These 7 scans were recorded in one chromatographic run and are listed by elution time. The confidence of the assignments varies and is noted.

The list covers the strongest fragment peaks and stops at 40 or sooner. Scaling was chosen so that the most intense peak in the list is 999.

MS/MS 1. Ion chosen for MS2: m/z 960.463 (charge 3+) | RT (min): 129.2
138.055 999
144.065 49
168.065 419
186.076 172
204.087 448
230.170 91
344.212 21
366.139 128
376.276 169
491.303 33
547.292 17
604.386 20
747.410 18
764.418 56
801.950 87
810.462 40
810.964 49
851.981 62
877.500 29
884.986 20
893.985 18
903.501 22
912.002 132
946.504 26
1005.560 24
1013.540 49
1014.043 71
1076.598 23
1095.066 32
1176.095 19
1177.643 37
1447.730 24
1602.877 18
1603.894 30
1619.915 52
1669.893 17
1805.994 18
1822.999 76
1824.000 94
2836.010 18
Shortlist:
  [TMT6plex]-N[Glycan:HexNAc3Hex4]VTAQIC[Carbamidomethyl]IDK[TMT6plex] selected as M+2, 0.90
Explained peaks: 138.06 ox HexNAc fragment, 144.07 ox HexNAc fragment, 168.07 ox HexNAc-2H2O, 186.08 ox HexNAc-H2O, 204.09 ox HexNAc, 230.17 whole tag, 344.21 b1, 366.14 ox HexHexNAc, 376.28 y1, 491.30 y2, 604.39 y3, 764.42 y4, 810.46 Y0 2+, 810.96 Y0 2+ 13C, 877.50 y5, 912.00 Y1 2+, 1005.56 y6, 1013.54 Y2 2+, 1014.04 Y2 2+ 13C, 1076.60 y7, 1177.64 y8, 1619.92 Y0, 1823.00 Y1, 1824.00 Y1 13C

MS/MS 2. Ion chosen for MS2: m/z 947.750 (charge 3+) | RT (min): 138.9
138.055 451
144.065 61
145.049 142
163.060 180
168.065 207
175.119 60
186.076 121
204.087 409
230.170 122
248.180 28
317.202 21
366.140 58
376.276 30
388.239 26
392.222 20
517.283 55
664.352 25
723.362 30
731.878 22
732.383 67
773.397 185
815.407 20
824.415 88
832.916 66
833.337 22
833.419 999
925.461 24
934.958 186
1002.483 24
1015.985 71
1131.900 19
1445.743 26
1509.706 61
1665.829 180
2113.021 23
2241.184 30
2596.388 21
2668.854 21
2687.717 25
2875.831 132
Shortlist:
  [TMT6plex]-SAEFFN[Glycan:HexNAc2Hex6]YTVR, 0.90
Explained peaks: 138.06 ox HexNAc fragment, 144.07 ox HexNAc fragment, 168.07 ox HexNAc-2H2O, 175.12 y1, 186.08 ox HexNAc-H2O, 204.09 ox HexNAc, 230.17 whole tag, 317.20 b1, 366.14 ox HexHexNAc, 388.24 b2, 517.28 b3, 664.35 b4, 731.88 Y0 2+, 833.42 Y1 2+, 925.46 b6, 934.96 Y2 2+, 1015.99 Y3 2+, 1665.83 Y1

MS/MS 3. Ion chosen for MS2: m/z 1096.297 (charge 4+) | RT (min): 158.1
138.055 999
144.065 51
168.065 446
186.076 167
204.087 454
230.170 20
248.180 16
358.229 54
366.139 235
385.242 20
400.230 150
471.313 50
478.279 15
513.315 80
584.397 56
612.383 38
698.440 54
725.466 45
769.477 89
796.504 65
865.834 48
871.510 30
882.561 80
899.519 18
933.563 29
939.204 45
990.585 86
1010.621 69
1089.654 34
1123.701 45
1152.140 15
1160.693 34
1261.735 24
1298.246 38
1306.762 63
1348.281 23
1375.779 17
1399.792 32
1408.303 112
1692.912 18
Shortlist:
  [TMT6plex]-QLINALQINNTAVGHALVLPAGR with an N-glycan of about 1769 Da, composition not settled, taking the precursor as the M+1 isotope peak, 0.90
Explained peaks: 138.06 ox HexNAc fragment, 144.07 ox HexNAc fragment, 168.07 ox HexNAc-2H2O, 186.08 ox HexNAc-H2O, 204.09 ox HexNAc, 230.17 whole tag, 358.23 b1, 366.14 ox HexHexNAc, 400.23 y4, 471.31 b2, 513.32 y5, 584.40 b3, 612.38 y6, 698.44 b4, 725.47 y7, 769.48 b5, 796.50 y8, 871.51 Y0 3+, 882.56 b6, 933.56 y9, 939.20 Y1 3+, 990.59 y10, 1010.62 b7, 1089.65 y11, 1123.70 b8, 1160.69 y12, 1261.74 y13, 1306.76 Y0 2+, 1375.78 y14, 1408.30 Y1 2+

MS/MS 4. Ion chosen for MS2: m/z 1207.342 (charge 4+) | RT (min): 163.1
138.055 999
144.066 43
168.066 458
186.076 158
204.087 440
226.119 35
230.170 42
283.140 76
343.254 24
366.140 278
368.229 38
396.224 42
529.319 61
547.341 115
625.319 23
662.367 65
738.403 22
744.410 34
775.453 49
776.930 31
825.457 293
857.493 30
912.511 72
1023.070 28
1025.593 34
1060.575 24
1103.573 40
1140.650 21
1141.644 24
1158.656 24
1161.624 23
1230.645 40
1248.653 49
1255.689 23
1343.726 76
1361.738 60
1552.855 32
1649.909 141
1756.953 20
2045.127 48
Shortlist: no reliable match

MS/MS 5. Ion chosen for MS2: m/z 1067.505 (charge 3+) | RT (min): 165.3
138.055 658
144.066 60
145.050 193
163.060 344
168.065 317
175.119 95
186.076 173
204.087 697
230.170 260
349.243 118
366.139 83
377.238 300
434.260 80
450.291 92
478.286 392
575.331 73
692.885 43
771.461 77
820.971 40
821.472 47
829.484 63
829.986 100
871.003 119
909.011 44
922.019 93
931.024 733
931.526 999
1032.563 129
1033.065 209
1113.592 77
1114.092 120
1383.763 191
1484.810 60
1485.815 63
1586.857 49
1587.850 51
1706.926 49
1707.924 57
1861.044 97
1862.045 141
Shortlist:
  [TMT6plex]-FTPPVVN[Glycan:HexNAc2Hex7]VTWLR selected as M+2, 0.90
Explained peaks: 138.06 ox HexNAc fragment, 144.07 ox HexNAc fragment, 168.07 ox HexNAc-2H2O, 175.12 y1, 186.08 ox HexNAc-H2O, 204.09 ox HexNAc, 230.17 whole tag, 349.24 a1, 366.14 ox HexHexNAc, 377.24 b1, 450.29 a2, 478.29 b2, 771.46 b5, 829.48 Y0 2+, 829.99 Y0 2+ 13C, 931.02 Y1 2+, 931.53 Y1 2+ 13C, 1032.56 Y2 2+, 1033.07 Y2 2+ 13C, 1113.59 Y3 2+, 1114.09 Y3 2+ 13C, 1861.04 Y1, 1862.05 Y1 13C

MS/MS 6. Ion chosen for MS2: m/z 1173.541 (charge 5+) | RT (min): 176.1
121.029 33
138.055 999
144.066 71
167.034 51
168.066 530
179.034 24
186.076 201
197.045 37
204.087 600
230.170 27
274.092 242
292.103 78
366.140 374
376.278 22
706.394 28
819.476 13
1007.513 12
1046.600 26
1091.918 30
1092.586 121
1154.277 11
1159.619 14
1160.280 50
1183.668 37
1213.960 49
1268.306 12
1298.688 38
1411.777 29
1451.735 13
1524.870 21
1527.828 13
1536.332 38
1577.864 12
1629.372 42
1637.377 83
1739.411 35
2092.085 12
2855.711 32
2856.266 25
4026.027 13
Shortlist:
  [TMT6plex]-AFENVTDLQWLILDHNLLENSK[TMT6plex], glycosylated (about 2791 Da of glycan, composition uncertain), taking the precursor as the M+2 isotope peak, 0.90
Explained peaks: 138.06 ox HexNAc fragment, 144.07 ox HexNAc fragment, 168.07 ox HexNAc-2H2O, 186.08 ox HexNAc-H2O, 204.09 ox HexNAc, 230.17 whole tag, 366.14 ox HexHexNAc, 376.28 y1, 706.39 y4, 819.48 y5, 1046.60 y7, 1091.92 Y1 3+, 1159.62 Y2 3+, 1183.67 y8, 1298.69 y9, 1411.78 y10, 1524.87 y11, 1637.38 Y1 2+

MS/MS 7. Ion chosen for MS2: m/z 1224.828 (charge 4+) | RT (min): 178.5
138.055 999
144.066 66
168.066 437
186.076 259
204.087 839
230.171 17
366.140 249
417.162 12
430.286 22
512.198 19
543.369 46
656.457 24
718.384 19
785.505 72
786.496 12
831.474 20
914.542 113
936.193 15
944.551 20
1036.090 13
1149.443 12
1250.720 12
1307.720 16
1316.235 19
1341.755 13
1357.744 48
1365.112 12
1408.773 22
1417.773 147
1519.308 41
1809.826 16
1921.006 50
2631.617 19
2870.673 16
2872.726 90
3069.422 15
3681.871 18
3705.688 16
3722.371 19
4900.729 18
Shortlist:
  [TMT6plex]-LSLLEEPGNGTFTVILNQLTSR carrying about 2264 Da of N-glycan of unsettled composition, taking the precursor as the M+1 isotope peak, 0.90
Explained peaks: 138.06 ox HexNAc fragment, 144.07 ox HexNAc fragment, 168.07 ox HexNAc-2H2O, 186.08 ox HexNAc-H2O, 204.09 ox HexNAc, 230.17 whole tag, 366.14 ox HexHexNAc, 430.29 b2, 512.20 ox HexHexNAcFuc, 543.37 b3, 656.46 b4, 718.38 y6, 785.51 b5, 831.47 y7, 914.54 b6, 944.55 y8, 1316.24 Y0 2+, 1417.77 Y1 2+, 1519.31 Y2 2+

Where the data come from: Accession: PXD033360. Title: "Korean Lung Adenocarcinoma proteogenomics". The sample was sourced from Homo sapiens. The sample: material: lung tissue; clinical group: never-smoker lung adenocarcinoma without EGFR or ALK alteration; extract: tryptic peptides, high-pH reversed-phase fraction, global proteome; fraction: 19. The digest was prepared with trypsin. Mass spectrometer Q Exactive, fragmentation HCD.